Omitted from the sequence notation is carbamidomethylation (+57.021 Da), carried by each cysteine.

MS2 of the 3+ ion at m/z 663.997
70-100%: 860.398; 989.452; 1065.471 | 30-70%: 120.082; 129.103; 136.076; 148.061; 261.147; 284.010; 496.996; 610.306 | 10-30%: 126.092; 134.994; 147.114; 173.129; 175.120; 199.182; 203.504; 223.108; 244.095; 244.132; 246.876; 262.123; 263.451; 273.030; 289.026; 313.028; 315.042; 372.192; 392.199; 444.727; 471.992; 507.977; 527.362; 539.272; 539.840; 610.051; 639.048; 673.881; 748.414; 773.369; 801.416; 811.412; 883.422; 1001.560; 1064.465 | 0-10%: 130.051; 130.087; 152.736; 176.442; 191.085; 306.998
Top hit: (ac)-DKVSSKNSLESYAFNMK
Estimated confidence: probable
Other contenders: DKVSSK(ac)NSLESYAFNMK (outside chance)
The peaks do not settle the modification site.
Formula: C86H136N22O30S
Calculated mass: 1988.9513 Da
Share of listed intensity explained: 42%
Cleavages seen: 9 of 16
Neutral mass: 1988.969 Da
Residues whose order the peaks leave open: D1-N7, N15-M16
Peak identities (top candidate):
  120.082 F immonium
  129.103 y1-18
  130.051 a1
  130.087 y1-17
  136.076 Y immonium
  147.114 y1
  392.199 y3
  444.727 b8^2+
  539.272 y4
  610.306 y5
  773.369 y6
  801.416 b7
  860.398 y7
  989.452 y8

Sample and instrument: The biological material was derived from Homo sapiens. The protease here was trypsin. Spectra were acquired by HCD fragmentation.